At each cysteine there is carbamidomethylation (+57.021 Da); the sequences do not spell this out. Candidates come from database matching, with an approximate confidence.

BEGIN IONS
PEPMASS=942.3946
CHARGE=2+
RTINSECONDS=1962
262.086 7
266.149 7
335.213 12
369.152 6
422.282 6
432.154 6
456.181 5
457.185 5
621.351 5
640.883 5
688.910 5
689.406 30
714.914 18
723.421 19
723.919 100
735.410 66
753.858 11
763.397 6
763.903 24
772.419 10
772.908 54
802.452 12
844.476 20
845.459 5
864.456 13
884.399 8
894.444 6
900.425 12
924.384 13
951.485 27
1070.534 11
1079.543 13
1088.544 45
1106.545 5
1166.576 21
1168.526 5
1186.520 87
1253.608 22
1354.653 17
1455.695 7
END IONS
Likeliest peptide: CTS[Phospho]TTSSQSEPSEQLR[Label:13C(6)]
Estimated confidence: 85%
Other candidates: CTST[Phospho]TSSQSEPSEQLR[Label:13C(6)] - 10%
Same sequence; the site is what is uncertain.
Mods: phosphorylation on S3 and a heavy SILAC label on R16
Molecular formula: C63[13C]6H117N22O35PS
Calculated monoisotopic mass: 1882.7711 Da
Mass error: +1.9 ppm
Share of listed intensity explained: 27%
Bond coverage: 10 of 15
From protein: Helicase ARIP4 (RAD54L2, Q9Y4B4)
Position in protein: 71-86
Species: Homo sapiens
Neutral mass: 1882.775 Da
Peak labels under the best match:
y6 735.410
y8 951.485
y11 1253.608
y10 1166.576
y12 1354.653
y9 1079.543
y7 864.456
y13 1455.695
b2 262.086
b4-H3PO4 432.154
y3 422.282

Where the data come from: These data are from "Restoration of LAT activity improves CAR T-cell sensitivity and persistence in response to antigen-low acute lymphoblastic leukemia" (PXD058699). The sample derives from Homo sapiens. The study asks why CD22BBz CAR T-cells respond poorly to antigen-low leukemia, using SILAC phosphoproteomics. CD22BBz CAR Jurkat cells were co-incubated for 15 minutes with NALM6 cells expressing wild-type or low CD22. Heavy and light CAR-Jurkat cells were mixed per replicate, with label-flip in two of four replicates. The sample: strain: Jurkat (CD22BBz CAR clone) co-incubated with NALM6; material: cells; time: 15 min co-incubation; extract: phosphopeptides (TiO2 and Fe-NTA enrichment); fraction: high pH fraction 5. Proteins were cut into peptides with trypsin. MS2 spectra: HCD, acquired on Q Exactive HF-X.